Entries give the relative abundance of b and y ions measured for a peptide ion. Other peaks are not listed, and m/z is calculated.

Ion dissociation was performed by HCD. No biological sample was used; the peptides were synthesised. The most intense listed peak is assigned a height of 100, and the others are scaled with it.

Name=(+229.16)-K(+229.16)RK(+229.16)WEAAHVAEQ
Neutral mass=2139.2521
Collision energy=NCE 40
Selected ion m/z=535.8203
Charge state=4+
147.0764 / 17 = y1
276.1190 / 2 = y2
472.6412 / 5 = b5(3+)
496.3202 / 10 = b6(3+)
519.9993 / 51 = b7(3+)
565.6855 / 100 = b8(3+)
598.7084 / 10 = b9(3+)
622.3874 / 7 = b10(3+)
665.4016 / 2 = b11(3+)
708.4581 / 4 = b5(2+)
743.9767 / 8 = b6(2+)
779.4952 / 23 = b7(2+)
848.0247 / 8 = b8(2+)
END

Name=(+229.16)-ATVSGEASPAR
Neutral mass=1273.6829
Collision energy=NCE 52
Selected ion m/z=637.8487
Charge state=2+
175.1190 / 100 = y1
246.1561 / 4 = y2
301.2073 / 63 = b1
343.2088 / 28 = y3
402.2550 / 66 = b2
430.2408 / 11 = y4
501.2780 / 14 = y5
501.3234 / 18 = b3
588.3555 / 24 = b4
645.3769 / 35 = b5
687.3420 / 6 = y7
774.4195 / 45 = b6
845.4566 / 12 = b7
873.4424 / 3 = y9
932.4886 / 2 = b8
974.4902 / 3 = y10
END

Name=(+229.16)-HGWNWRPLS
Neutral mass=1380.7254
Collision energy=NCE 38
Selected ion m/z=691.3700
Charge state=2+
110.0706 / 36 = Imm-H
219.1339 / 10 = y2
316.1867 / 45 = y3
362.6901 / 21 = b4(2+)
367.2291 / 100 = b1
424.2506 / 29 = b2
455.7297 / 5 = b5(2+)
472.2878 / 18 = y4
533.7803 / 68 = b6(2+)
610.3299 / 30 = b3
638.8487 / 14 = b8(2+)
658.3671 / 15 = y5
724.3728 / 88 = b4
772.4100 / 12 = y6
910.4521 / 32 = b5
958.4894 / 8 = y7
1015.5108 / 64 = y8
1066.5532 / 5 = b6
1163.6060 / 7 = b7
END

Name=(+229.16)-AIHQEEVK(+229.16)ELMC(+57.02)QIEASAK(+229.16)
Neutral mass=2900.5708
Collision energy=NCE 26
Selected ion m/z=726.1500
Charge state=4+
267.6761 / 4 = y3(2+)
303.1946 / 2 = y4(2+)
340.2081 / 2 = b4(2+)
367.7159 / 3 = y5(2+)
376.2757 / 26 = y1
404.7294 / 5 = b5(2+)
424.2580 / 3 = y6(2+)
447.3128 / 31 = y2
465.2783 / 2 = b8(3+)
469.2507 / 6 = b6(2+)
488.2873 / 1 = y7(2+)
508.2925 / 6 = b9(3+)
518.7849 / 4 = b7(2+)
534.3448 / 54 = y3
545.9872 / 14 = b10(3+)
551.3503 / 4 = b3
568.3026 / 2 = y8(2+)
589.6674 / 14 = b11(3+)
605.3820 / 54 = y4
643.0109 / 15 = b12(3+)
655.7020 / 23 = y13(3+)
685.6971 / 100 = b13(3+)
697.4138 / 9 = b8(2+)
723.3918 / 53 = b14(3+)
734.4246 / 65 = y5
761.9351 / 4 = b9(2+)
766.4060 / 74 = b15(3+)
784.4166 / 4 = y16(3+)
790.0850 / 31 = b16(3+)
818.4772 / 15 = b10(2+)
819.0957 / 5 = b17(3+)
847.5087 / 10 = y6
883.9974 / 19 = b11(2+)
933.5151 / 2 = y12(2+)
964.0127 / 8 = b12(2+)
975.5672 / 2 = y7
983.0493 / 2 = y13(2+)
1028.0420 / 15 = b13(2+)
1084.5840 / 6 = b14(2+)
1135.5979 / 2 = y8
1149.1053 / 2 = b15(2+)
END

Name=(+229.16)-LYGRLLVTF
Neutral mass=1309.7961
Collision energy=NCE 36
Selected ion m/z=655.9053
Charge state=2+
166.0863 / 48 = y1
267.1339 / 94 = y2
343.2543 / 77 = b1
360.2237 / 92 = b4(2+)
366.2024 / 4 = y3
416.7657 / 27 = b5(2+)
473.3078 / 100 = b6(2+)
506.3176 / 40 = b2
522.8420 / 85 = b7(2+)
563.3391 / 19 = b3
573.3658 / 73 = b8(2+)
719.4402 / 6 = b4
748.4716 / 6 = y6
805.4930 / 27 = y7
832.5242 / 4 = b5
945.6083 / 19 = b6
968.5564 / 87 = y8
1044.6768 / 12 = b7
1145.7244 / 4 = b8
END

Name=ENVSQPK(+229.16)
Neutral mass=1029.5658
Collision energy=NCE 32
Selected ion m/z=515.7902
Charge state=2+
244.0928 / 29 = b2
343.1612 / 9 = b3
376.2757 / 8 = y1
430.1932 / 2 = b4
473.3285 / 100 = y2
558.2518 / 1 = b5
601.3871 / 6 = y3
688.4191 / 24 = y4
787.4875 / 4 = y5
END

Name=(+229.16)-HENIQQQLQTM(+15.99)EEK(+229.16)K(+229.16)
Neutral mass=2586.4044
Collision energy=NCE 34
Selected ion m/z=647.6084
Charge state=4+
248.6395 / 5 = b2(2+)
305.6609 / 100 = b3(2+)
362.2030 / 49 = b4(2+)
367.2291 / 16 = b1
367.2704 / 14 = y2(2+)
376.2757 / 14 = y1
380.2229 / 1 = y5(3+)
413.9055 / 4 = y6(3+)
426.2323 / 73 = b5(2+)
431.7917 / 18 = y3(2+)
456.5917 / 2 = y7(3+)
490.2616 / 71 = b6(2+)
494.2864 / 2 = y8(3+)
496.3130 / 21 = y4(2+)
554.2908 / 60 = b7(2+)
569.8307 / 29 = y5(2+)
610.3146 / 76 = b3
610.8329 / 13 = b8(2+)
620.3546 / 86 = y6(2+)
674.8622 / 3 = b9(2+)
684.3839 / 81 = y7(2+)
723.3987 / 69 = b4
733.5336 / 3 = y2
740.9259 / 63 = y8(2+)
804.9552 / 27 = y9(2+)
851.4573 / 48 = b5
862.5762 / 2 = y3
868.9845 / 20 = y10(2+)
933.0138 / 5 = y11(2+)
979.5159 / 13 = b6
991.6188 / 1 = y4
1107.5745 / 6 = b7
1138.6542 / 1 = y5
1220.6584 / 2 = b8
END

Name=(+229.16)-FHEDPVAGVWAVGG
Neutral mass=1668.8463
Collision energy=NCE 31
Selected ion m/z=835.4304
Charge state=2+
232.1292 / 4 = y3
303.1663 / 2 = y4
377.2386 / 2 = b1
489.2456 / 3 = y5
513.2663 / 17 = b7(2+)
514.2975 / 2 = b2
541.7770 / 100 = b8(2+)
591.3113 / 61 = b9(2+)
643.3401 / 3 = b3
684.3509 / 34 = b10(2+)
719.8694 / 61 = b11(2+)
758.3671 / 24 = b4
769.4037 / 2 = b12(2+)
855.4199 / 1 = b5
954.4882 / 9 = b6
1025.5254 / 7 = b7
1082.5469 / 10 = b8
1181.6152 / 23 = b9
1367.6946 / 2 = b10
1438.7317 / 1 = b11
END

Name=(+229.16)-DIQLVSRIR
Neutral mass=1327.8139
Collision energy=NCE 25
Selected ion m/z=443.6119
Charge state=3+
175.1190 / 38 = y1
266.1717 / 6 = y4(2+)
288.2030 / 7 = y2
315.7059 / 8 = y5(2+)
345.1971 / 35 = b1
458.2812 / 27 = b2
492.8193 / 54 = y8(2+)
521.3163 / 39 = b7(2+)
531.3362 / 17 = y4
577.8584 / 29 = b8(2+)
586.3398 / 100 = b3
630.4045 / 12 = y5
699.4238 / 38 = b4
743.4886 / 5 = y6
END

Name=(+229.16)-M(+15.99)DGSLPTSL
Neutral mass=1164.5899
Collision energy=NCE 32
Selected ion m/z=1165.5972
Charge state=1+
219.1339 / 5 = y2
377.2056 / 19 = b1
417.2344 / 38 = y4
492.2325 / 38 = b2
530.3184 / 6 = y5
549.2540 / 11 = b3
636.2861 / 84 = b4
749.3701 / 100 = b5
846.4229 / 5 = b6
947.4705 / 7 = b7
1034.5026 / 7 = b8
END